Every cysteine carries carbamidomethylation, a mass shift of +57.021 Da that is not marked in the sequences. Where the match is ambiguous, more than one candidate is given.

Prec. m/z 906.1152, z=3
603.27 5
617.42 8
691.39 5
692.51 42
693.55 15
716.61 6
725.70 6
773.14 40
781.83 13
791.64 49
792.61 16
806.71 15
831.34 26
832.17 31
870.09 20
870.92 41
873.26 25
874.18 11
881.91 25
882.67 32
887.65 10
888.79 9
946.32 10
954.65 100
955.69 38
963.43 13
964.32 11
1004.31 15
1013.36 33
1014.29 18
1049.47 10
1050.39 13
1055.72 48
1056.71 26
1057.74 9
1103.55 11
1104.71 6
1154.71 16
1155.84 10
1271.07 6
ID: NEDEDSPNK[+43.0058]LYTLVTYVPVTTFK
Reliability: outside chance
Interpreted peaks:
mz,ion
692.51,y6
791.64,y7 +V
954.65,y8 +Y
1055.72,y9 +T
1154.71,y10 +V
603.27,b5
725.70,b12++
781.83,b13++ +L
831.34,b14++ +V
881.91,b15++ +T
963.43,b16++ +Y
1013.36,b17++ +V
716.61,b12-H2O++
773.14,b13-H2O++
1004.31,b17-H2O++
693.55,y6 isotope
792.61,y7 isotope
955.69,y8 isotope
1056.71,y9 isotope
1155.84,y10 isotope

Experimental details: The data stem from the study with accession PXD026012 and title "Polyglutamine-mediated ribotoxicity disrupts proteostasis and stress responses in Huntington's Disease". Organisms in this study: Homo sapiens and Mus musculus. Sample details: method: CID, ion trap MS/MS peak list (MaxQuant). Enzyme used for proteolysis: trypsin. Fragment masses are of low resolution, good to about 0.5 m/z.